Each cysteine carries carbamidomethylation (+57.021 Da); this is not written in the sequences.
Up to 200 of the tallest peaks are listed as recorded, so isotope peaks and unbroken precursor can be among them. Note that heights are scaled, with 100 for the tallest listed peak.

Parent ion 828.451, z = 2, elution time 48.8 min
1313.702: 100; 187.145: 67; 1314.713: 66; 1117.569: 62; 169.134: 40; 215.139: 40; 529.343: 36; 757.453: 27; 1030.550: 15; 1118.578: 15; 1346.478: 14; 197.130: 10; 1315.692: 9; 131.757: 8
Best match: unidentified

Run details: Enzyme used for proteolysis: trypsin. The technique used to fragment the peptides was HCD.